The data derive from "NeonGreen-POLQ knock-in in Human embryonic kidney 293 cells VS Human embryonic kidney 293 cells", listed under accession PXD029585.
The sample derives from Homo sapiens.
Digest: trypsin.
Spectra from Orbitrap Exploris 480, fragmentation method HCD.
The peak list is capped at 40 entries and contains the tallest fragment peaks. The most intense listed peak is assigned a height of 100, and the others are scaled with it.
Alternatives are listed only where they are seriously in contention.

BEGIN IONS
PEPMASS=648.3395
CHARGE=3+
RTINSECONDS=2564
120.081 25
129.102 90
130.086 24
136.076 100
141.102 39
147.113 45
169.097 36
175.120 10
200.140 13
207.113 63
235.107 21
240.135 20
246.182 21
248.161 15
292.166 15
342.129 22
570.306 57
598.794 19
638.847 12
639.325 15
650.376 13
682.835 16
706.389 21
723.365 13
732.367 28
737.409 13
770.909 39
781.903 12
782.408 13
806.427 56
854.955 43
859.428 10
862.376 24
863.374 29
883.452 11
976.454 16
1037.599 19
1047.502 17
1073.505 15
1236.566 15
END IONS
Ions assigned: 147.113 (y1 +K), 246.182 (y2 +V), 706.389 (y12(2+)), 770.909 (y13(2+) +E), 806.427 (y14(2+) +A), 854.955 (y15(2+) +P), 570.306 (y15(3+)), 235.107 (b2 +YA), 129.102 (y1-18), 130.086 (y1-17), 207.113 (a2), 240.135 (int APA), 136.076 (Imm-Y)
Possible sequences:
- YAPAEGNRYDGIYKVVK (0.90)
Modified residues: none
Elemental formula: C89H135N23O26
Error: +0.9 ppm
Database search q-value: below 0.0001
Precursor neutral mass: 1941.997 Da
Order not shown by the fragments: Y1-A2, G6-V15